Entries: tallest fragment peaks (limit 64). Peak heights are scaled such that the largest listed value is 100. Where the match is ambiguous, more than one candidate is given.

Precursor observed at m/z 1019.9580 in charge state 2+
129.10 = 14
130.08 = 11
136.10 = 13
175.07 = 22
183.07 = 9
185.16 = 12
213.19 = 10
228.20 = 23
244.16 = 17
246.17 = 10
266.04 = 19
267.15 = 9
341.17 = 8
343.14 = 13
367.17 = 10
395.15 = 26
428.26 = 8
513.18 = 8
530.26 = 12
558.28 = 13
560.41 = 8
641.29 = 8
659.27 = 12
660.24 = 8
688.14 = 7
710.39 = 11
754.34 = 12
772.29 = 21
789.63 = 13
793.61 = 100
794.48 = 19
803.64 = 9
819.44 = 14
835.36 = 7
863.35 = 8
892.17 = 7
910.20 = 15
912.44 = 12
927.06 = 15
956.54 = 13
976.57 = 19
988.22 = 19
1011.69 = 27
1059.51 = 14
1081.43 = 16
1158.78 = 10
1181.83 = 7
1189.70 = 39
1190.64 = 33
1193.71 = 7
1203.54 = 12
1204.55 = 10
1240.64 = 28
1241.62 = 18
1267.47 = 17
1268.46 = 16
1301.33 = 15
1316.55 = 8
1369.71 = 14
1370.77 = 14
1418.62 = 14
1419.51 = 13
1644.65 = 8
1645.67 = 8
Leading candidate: AGHEYTLWMDGEEVM[Oxidation]VR
Certainty: 80%
Could also be: AGHEYTLWM[Oxidation]DGEEVMVR (15%)
Annotation for the first candidate: 129.10: b2, 136.10: imm Y, 175.07: y1, 266.04: b3, 367.17: a4, 395.15: b4, 530.26: a5, 558.28: b5, 641.29: b6-18, 659.27: b6, 754.34: b7-18, 772.29: b7, 835.36: y7, 1081.43: y9, 1267.47: y10, 1268.46: y10 iso1, 1644.65: y13, 1645.67: y13 iso1

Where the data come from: Digestion enzyme: trypsin. The mass spectrometer used was Orbitrap Fusion, with HCD as the fragmentation method. Low-resolution MS/MS; allow 0.5 m/z on fragment masses.